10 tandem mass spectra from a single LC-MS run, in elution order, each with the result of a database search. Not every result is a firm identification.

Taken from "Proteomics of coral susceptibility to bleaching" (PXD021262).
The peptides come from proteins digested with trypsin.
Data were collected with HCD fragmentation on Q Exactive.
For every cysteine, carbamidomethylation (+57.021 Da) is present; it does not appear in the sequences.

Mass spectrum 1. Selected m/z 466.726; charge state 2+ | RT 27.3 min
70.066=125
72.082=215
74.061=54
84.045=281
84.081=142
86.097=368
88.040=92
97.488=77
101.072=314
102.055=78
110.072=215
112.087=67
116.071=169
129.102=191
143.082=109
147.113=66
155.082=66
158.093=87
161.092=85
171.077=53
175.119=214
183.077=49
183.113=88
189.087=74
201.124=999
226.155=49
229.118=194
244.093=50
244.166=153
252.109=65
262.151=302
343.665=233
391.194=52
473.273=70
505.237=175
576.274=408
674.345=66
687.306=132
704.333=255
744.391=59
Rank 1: DLQANESR
Assignment confidence: fairly confident
Order not fixed by the main ion series: D1-L2
Fragment annotation:
84.045  imm E-H2O
86.097  imm L/I
88.040  a1
101.072  imm Q
102.055  imm E
112.087  imm R-NH3
158.093  y1-NH3
175.119  y1
201.124  a2
229.118  b2
244.093  internal NE
262.151  y2
343.665  y6-H2O++
391.194  y3
505.237  y4
576.274  y5
687.306  y6-NH3
704.333  y6

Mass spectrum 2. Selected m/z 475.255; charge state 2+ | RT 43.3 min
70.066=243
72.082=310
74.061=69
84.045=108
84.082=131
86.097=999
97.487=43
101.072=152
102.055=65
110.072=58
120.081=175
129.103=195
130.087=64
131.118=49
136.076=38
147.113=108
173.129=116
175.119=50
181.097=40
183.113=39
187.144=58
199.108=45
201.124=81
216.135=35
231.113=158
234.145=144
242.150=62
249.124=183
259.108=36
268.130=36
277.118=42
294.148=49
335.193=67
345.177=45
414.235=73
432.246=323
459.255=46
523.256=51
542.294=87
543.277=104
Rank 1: EFIQPTSK
Assignment confidence: fairly confident
Order not fixed by the main ion series: E1-F2, I3-Q4
Fragment annotation:
70.066  imm P
74.061  imm T
84.045  imm E-H2O
84.082  imm K-NH3
86.097  imm L/I
101.072  imm Q
102.055  a1
120.081  imm F
129.103  y1-H2O
130.087  y1-NH3
147.113  y1
181.097  internal PT-H2O
199.108  internal PT
216.135  y2-H2O
234.145  y2
242.150  internal IQ
249.124  a2
259.108  b2-H2O
277.118  b2
335.193  y3
414.235  y4-H2O
432.246  y4
542.294  y5-H2O
543.277  y5-NH3

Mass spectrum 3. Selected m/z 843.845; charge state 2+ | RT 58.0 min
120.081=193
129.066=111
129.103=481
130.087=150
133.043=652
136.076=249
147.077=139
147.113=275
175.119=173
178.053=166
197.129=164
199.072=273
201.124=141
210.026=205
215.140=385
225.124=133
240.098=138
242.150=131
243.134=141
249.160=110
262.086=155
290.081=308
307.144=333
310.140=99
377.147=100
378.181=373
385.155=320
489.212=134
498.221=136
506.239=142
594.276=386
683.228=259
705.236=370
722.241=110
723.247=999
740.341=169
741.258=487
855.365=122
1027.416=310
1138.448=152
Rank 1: not identified

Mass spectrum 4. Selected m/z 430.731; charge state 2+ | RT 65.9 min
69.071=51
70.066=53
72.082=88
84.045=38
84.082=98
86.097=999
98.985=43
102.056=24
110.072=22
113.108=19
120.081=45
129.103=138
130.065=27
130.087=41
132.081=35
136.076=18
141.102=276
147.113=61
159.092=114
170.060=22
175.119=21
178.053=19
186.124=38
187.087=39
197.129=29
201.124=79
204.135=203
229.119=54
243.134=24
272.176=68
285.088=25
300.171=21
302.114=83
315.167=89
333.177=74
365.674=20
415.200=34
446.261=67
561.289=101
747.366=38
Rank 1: unidentified

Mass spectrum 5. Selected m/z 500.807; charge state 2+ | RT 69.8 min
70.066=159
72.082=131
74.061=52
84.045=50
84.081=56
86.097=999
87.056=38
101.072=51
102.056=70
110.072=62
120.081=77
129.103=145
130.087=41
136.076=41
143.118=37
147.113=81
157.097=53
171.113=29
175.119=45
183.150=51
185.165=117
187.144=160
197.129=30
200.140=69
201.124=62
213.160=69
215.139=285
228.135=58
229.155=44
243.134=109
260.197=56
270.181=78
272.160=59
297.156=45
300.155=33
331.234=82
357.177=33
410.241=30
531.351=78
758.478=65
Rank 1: IENISIALK
Assignment confidence: fairly confident
Order not fixed by the main ion series: I1-E2, S5-I6
Fragment annotation:
84.045  imm E-H2O
84.081  imm K-NH3
86.097  imm L/I
87.056  imm N
102.056  imm E
129.103  y1-H2O
130.087  y1-NH3
147.113  y1
200.140  internal NI-CO
201.124  internal IS
215.139  a2
228.135  internal NI
243.134  b2
260.197  y2
272.160  internal SIA
331.234  y3
357.177  b3
531.351  y5
758.478  y7

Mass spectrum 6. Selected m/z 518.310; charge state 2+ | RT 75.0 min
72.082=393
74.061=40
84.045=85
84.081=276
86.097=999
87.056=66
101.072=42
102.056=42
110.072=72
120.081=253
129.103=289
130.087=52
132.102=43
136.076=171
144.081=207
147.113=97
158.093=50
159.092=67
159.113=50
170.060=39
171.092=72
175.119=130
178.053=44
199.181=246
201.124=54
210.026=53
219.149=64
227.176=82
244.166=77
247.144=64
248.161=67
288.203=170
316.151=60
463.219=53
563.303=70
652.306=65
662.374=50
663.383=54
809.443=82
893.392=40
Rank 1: ILFVTDVTK
Assignment confidence: fairly confident
Order not fixed by the main ion series: T5-V7
Fragment annotation:
72.082  imm V
74.061  imm T
84.081  imm K-NH3
86.097  imm L/I
120.081  imm F
129.103  y1-H2O
130.087  y1-NH3
147.113  y1
199.181  a2
201.124  internal VT
219.149  internal FV-CO
227.176  b2
247.144  internal FV
248.161  y2
316.151  internal VTD
463.219  internal FVTD
563.303  y5
662.374  y6
809.443  y7

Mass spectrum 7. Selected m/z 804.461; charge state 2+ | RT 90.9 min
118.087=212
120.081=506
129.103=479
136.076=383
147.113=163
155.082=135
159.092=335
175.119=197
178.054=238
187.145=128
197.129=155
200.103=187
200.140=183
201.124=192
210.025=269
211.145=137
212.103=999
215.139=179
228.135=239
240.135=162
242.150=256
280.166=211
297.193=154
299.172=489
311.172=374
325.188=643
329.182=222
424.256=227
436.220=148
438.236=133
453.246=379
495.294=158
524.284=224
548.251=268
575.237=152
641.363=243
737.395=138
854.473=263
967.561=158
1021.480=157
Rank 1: unidentified

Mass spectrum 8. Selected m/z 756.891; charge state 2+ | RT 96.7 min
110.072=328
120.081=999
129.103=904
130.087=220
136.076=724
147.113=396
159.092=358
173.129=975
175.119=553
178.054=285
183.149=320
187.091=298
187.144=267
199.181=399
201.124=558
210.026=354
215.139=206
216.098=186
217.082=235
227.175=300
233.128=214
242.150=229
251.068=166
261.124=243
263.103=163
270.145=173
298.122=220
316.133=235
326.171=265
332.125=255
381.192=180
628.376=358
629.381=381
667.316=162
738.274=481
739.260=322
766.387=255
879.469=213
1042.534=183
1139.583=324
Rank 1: SLSEFQQALNTFK
Assignment confidence: doubtful
Fragment annotation:
120.081  imm F
129.103  y1-H2O
130.087  y1-NH3
147.113  y1
173.129  a2
201.124  b2
270.145  b3-H2O

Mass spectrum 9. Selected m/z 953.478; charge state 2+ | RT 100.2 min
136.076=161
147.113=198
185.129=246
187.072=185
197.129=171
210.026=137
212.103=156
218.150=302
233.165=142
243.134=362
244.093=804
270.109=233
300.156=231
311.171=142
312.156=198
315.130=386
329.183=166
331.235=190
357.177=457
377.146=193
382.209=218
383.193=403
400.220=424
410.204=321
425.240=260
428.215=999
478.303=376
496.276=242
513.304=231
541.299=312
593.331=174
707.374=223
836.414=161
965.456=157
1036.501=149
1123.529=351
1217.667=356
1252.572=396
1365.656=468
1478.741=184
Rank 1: no confident match

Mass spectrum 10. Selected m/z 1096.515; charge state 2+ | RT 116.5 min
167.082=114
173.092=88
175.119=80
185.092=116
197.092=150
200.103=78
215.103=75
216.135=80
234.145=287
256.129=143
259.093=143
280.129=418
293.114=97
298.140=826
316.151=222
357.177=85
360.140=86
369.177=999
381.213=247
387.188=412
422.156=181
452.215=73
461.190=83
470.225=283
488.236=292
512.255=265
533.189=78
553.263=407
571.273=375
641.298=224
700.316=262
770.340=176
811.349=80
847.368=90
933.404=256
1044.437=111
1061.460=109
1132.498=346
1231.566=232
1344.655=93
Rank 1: no peptide assigned